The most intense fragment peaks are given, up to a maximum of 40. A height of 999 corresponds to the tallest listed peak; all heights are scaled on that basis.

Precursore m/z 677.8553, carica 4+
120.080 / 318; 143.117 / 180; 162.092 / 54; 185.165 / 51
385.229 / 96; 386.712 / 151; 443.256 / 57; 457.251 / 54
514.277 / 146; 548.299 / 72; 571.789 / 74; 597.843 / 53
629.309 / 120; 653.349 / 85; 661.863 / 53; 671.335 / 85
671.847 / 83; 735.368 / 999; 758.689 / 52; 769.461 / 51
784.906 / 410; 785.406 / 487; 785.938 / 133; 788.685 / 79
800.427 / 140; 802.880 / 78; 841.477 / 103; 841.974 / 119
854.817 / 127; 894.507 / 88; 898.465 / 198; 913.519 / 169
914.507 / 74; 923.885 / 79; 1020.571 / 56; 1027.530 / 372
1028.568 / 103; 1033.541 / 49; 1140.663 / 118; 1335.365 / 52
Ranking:
1) FSVRYFLNLVLVDEEDRRYFK (90%)
Formula: C127H190N32O34 | Monoisotopic mass: 2707.4122 Da | Precursor mass error: -7.4 ppm | Intensity explained: 62% | Protein's organism: Homo sapiens | Precursor neutral mass: 2707.392 Da
Annotation:
ion	m/z
y3	457.251
y5	769.461
y5++	385.229
y8++	571.789
y9++	629.309
y11++	735.368
y12++	784.906
y14++	898.465
y16++	1028.568
b5	653.349
b6	800.427
b8	1027.530
b8++	514.277
F immonium	120.080
y12++ isotope	785.406

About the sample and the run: The analysed material came from Homo sapiens. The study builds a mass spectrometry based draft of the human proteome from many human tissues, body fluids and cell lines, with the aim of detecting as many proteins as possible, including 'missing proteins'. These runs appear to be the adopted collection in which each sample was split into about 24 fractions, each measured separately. The proteins had been digested by trypsin. Peptides were fragmented with HCD.